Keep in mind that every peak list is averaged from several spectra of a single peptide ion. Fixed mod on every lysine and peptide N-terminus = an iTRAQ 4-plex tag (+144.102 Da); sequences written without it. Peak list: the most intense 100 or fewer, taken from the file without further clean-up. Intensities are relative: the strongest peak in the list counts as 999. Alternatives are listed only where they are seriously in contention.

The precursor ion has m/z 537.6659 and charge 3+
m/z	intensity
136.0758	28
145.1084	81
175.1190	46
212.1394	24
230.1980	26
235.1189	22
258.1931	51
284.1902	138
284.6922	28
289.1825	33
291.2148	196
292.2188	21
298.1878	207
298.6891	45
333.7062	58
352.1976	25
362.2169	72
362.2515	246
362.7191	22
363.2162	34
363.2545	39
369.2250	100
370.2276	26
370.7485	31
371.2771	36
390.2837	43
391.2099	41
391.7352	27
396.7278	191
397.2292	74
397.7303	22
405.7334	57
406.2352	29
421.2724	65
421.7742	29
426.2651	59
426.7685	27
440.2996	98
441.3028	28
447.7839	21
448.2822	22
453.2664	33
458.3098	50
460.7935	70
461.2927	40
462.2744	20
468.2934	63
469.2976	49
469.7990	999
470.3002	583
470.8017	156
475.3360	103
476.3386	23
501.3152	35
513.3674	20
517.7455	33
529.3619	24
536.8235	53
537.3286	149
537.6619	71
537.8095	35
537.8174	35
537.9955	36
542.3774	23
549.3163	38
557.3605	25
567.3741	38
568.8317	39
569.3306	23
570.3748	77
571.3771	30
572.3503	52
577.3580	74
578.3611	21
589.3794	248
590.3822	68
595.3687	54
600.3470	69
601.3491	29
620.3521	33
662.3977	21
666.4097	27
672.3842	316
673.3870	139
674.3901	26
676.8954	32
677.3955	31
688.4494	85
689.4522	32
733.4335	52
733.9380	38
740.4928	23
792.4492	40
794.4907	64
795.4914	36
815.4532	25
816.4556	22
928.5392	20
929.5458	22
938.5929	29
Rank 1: LISHAGSLVNLAK
Match confidence: confident
Elemental formula: C67[13C]6H127N19[15N]2O19
Intensity explained: 38%
Backbone bonds with an ion: 12 of 12
Residues whose order the peaks leave open: none
Assigned peaks: 291.2148: y1 +K; 362.2515: y2 +A; 475.3360: y3 +L; 589.3794: y4 +N; 688.4494: y5 +V; 258.1931: b1 +L; 371.2771: b2 +I; 458.3098: b3 +S; 595.3687: b4 +H; 298.1878: b4^2; 666.4097: b5 +A; 333.7062: b5^2; 362.2169: b6^2 +G; 405.7334: b7^2 +S; 462.2744: b8^2 +L; 568.8317: b10^2 +VN; 571.3771: y4-18; 572.3503: y4-17; 440.2996: b3-18; 289.1825: b4-18^2; 792.4492: b7-18; 396.7278: b7-18^2; 453.2664: b8-18^2; 230.1980: a1; 567.3741: a4; 537.6619: p^3; 145.1084: whole tag; 292.2188: y1+i; 298.6891: b4^2+i; 362.7191: b6^2+i; 363.2545: y2+i; 397.2292: b7-18^2+i; 397.7303: b7-18^2+2i; 406.2352: b7^2+i; 441.3028: b3-18+i; 476.3386: y3+i; 537.9955: p^3+i; 569.3306: b10^2+i; 590.3822: y4+i; 689.4522: y5+i

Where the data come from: Taxon: Plasmodium falciparum. The spectra were recorded with HCD fragmentation.